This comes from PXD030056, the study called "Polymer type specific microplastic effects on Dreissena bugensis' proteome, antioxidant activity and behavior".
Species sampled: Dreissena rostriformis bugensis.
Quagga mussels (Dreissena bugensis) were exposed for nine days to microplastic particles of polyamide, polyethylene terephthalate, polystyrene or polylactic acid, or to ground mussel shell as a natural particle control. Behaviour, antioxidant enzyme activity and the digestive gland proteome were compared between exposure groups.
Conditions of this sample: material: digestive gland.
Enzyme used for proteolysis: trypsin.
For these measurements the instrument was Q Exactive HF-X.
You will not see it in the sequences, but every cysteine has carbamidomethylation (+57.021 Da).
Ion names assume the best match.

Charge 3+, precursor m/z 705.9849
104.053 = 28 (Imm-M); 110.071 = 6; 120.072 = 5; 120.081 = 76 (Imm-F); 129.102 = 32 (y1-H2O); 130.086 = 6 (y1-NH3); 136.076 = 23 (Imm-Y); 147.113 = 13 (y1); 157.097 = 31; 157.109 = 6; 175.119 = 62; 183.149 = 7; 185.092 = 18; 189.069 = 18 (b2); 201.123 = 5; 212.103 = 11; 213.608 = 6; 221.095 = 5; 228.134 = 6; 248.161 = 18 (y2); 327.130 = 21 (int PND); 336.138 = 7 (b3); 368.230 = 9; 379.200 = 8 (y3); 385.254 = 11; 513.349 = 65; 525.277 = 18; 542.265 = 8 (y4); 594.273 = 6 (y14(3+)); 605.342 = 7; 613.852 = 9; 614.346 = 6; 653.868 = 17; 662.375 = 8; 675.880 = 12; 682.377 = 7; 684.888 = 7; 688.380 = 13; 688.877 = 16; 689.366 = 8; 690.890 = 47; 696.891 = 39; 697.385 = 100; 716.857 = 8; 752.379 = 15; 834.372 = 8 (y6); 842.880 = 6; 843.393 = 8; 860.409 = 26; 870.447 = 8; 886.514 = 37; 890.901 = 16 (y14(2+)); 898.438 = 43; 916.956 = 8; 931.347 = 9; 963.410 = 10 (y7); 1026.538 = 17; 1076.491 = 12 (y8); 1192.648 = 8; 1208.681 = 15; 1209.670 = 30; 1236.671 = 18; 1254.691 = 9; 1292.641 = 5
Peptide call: MGFPNDYSKLEEYYMTK
Probability correct: 99%
Competing matches: none
Mods: none; Chemical formula: C96H138N20O30S2; Precursor error: -0.0 ppm; Explained intensity: 27%; Bonds covered: 9 of 16; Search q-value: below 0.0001; Measured neutral mass: 2114.933 Da